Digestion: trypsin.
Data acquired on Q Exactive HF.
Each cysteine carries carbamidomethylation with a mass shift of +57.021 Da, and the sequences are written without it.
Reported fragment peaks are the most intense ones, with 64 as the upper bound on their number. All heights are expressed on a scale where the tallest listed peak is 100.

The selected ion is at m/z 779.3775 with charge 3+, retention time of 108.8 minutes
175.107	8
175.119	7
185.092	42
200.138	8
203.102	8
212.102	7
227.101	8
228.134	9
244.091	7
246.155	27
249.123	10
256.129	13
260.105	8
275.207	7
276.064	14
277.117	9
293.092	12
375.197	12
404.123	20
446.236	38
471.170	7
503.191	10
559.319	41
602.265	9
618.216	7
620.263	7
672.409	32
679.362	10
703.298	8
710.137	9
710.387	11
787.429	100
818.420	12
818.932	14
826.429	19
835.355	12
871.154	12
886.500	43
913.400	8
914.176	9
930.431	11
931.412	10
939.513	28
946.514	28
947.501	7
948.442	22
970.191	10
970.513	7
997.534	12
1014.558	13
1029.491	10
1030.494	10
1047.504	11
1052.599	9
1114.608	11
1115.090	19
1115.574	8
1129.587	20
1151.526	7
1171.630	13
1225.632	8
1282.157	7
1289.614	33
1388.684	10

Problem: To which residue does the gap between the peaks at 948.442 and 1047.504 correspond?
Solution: For a gap of 99.062, the match is valine (V), with residue mass 99.068.

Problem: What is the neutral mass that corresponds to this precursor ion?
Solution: M = (m/z − 1.00728) × 3 = 2335.111 Da.

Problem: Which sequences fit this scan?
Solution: FEGGTQTNIVCDQVDILAEAR
ID confidence: secure, 99%
Other candidates: n/a

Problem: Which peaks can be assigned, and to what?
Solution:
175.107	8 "n/a"
175.119	7 "y1+"
185.092	42 "n/a"
200.138	8 "internal-NI-CO"
203.102	8 "n/a"
212.102	7 "n/a"
227.101	8 "n/a"
228.134	9 "internal-NI"
244.091	7 "internal-DQ"
246.155	27 "y2+"
249.123	10 "a2+"
256.129	13 "n/a"
260.105	8 "internal-VC"
275.207	7 "n/a"
276.064	14 "internal-CD"
277.117	9 "b2+"
293.092	12 "n/a"
375.197	12 "y3+"
404.123	20 "internal-CDQ"
446.236	38 "y4+"
471.170	7 "n/a"
503.191	10 "internal-VCDQ"
559.319	41 "y5+"
602.265	9 "b6-H2O+"
618.216	7 "n/a"
620.263	7 "b6+"
672.409	32 "y6+"
679.362	10 "n/a"
703.298	8 "b7-H2O+"
710.137	9 "n/a"
710.387	11 "n/a"
787.429	100 "y7+"
818.420	12 "n/a"
818.932	14 "n/a"
826.429	19 "n/a"
835.355	12 "b8+"
871.154	12 "n/a"
886.500	43 "y8+"
913.400	8 "n/a"
914.176	9 "n/a"
930.431	11 "b9-H2O+"
931.412	10 "b9-NH3+"
939.513	28 "n/a"
946.514	28 "n/a"
947.501	7 "n/a"
948.442	22 "b9+"
970.191	10 "n/a"
970.513	7 "n/a"
997.534	12 "y9-NH3+"
1014.558	13 "y9+"
1029.491	10 "b10-H2O+"
1030.494	10 "y19++"
1047.504	11 "b10+"
1052.599	9 "n/a"
1114.608	11 "n/a"
1115.090	19 "n/a"
1115.574	8 "n/a"
1129.587	20 "y10+"
1151.526	7 "n/a"
1171.630	13 "n/a"
1225.632	8 "n/a"
1282.157	7 "n/a"
1289.614	33 "y11+"
1388.684	10 "y12+"
Likely also present: QTLNIEPEDELILFSSETKK, charge 3, m/z 778.74; its peaks: 275.21 y2+, 679.36 y6+, 826.43 y7+, 939.51 y8+, 1052.60 y9+